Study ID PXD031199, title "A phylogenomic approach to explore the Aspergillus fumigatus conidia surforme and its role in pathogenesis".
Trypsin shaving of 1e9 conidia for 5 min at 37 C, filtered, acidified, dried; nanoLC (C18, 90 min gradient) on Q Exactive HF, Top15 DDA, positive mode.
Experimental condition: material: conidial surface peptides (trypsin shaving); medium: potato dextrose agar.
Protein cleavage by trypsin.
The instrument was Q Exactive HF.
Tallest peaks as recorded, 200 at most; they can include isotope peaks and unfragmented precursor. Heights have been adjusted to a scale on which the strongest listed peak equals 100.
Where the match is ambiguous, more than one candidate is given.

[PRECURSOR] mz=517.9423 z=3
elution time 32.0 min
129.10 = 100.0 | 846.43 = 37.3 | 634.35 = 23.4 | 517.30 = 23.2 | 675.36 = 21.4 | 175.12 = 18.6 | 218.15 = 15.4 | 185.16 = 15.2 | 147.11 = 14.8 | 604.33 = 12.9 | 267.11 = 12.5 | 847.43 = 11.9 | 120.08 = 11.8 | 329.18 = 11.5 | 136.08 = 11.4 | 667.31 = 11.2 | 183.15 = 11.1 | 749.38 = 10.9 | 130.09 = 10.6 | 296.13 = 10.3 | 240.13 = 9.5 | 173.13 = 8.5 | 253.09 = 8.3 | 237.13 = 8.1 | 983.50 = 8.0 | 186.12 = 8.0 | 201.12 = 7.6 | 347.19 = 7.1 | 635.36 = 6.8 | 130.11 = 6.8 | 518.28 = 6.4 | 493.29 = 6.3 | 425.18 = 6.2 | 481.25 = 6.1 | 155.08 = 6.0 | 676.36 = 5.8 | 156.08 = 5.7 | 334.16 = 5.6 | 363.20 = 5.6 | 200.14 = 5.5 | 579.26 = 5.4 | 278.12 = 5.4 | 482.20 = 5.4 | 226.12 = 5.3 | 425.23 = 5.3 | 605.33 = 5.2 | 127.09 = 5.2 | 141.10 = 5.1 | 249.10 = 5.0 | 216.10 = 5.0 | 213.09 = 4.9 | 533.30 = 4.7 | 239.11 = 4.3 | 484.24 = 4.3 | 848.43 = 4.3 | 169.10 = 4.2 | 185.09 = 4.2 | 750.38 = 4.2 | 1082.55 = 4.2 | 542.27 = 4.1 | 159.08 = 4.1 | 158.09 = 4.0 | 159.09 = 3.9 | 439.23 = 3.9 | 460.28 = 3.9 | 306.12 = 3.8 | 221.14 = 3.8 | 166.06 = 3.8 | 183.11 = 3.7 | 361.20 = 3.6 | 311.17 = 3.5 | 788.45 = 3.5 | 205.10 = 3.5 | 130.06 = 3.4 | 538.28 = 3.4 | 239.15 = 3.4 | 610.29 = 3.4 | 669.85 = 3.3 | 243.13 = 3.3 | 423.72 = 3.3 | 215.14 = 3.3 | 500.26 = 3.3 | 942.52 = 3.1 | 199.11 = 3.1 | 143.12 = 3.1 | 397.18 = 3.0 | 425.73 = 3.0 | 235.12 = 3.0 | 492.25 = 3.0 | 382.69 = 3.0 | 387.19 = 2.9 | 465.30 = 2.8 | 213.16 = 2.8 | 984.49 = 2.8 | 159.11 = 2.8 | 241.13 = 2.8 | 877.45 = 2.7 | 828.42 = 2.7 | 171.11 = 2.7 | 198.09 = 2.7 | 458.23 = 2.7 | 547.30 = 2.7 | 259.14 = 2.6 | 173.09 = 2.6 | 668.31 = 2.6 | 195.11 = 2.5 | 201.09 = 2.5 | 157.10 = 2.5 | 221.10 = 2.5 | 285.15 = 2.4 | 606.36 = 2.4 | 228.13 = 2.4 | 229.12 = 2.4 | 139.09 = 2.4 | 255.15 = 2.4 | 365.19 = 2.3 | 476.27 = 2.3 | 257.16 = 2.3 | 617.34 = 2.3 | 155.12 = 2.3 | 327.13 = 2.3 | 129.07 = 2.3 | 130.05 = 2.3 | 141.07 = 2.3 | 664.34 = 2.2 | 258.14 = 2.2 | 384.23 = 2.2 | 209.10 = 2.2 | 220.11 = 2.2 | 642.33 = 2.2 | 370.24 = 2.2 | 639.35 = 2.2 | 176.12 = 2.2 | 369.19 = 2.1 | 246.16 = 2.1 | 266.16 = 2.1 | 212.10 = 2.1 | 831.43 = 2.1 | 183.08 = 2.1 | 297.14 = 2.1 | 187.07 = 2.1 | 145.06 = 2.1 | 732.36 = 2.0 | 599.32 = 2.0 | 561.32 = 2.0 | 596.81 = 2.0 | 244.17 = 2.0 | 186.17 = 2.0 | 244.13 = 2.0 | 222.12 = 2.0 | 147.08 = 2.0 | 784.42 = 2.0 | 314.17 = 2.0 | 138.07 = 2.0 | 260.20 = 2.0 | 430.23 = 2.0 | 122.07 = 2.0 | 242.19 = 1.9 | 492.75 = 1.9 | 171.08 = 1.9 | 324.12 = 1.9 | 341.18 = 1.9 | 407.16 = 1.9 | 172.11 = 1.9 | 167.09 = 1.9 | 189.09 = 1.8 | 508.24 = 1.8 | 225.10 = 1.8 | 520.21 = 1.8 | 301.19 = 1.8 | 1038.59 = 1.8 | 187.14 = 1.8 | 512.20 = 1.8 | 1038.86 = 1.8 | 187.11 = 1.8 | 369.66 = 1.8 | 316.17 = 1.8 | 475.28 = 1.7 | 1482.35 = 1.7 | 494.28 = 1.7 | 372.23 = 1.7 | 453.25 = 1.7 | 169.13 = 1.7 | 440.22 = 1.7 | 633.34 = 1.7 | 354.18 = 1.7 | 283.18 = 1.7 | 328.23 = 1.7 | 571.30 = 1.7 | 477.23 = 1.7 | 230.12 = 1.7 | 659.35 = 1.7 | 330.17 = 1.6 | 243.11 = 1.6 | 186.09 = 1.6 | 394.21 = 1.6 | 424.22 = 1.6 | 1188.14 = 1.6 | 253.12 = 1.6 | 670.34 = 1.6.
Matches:
1) GKSAHEGPIAGSLEAK [near certain, 99%]
Calculated mass: 1550.8053 Da
Error: -0.1 ppm
Explained intensity: 35%
Bonds covered: 12 of 15
Measured neutral mass: 1550.805 Da
Order taken from the database: G1-K2, S3-H5
Peak annotations:
147.11: y1+ +K
218.15: y2+ +A
347.19: y3+ +E
460.28: y4+ +L
547.30: y5+ +S
604.33: y6+ +G
675.36: y7+ +A
788.45: y8+ +I
942.52: y10+ +GP
186.12: b2+ +GK
481.25: b5+ +SAH
241.13: b5++
610.29: b6+ +E
667.31: b7+ +G
334.16: b7++
382.69: b8++ +P
877.45: b9+ +I
439.23: b9++
129.10: y1-H2O+
130.09: y1-NH3+
200.14: y2-H2O+
201.12: y2-NH3+
329.18: y3-H2O+
169.10: b2-NH3+
255.15: b3-H2O+
430.23: b9-H2O++
453.25: a5+
198.09: int. AGS-H2O
216.10: int. AGS
240.13: int. GSL-H2O
258.14: int. GSL
278.12: int. SAH-H2O
296.13: int. SAH
314.17: int. LEA
387.19: int. GSLE
425.18: int. SAHE
297.14: int. SAH iso1
605.33: y6+ iso1
668.31: b7+ iso1
676.36: y7+ iso1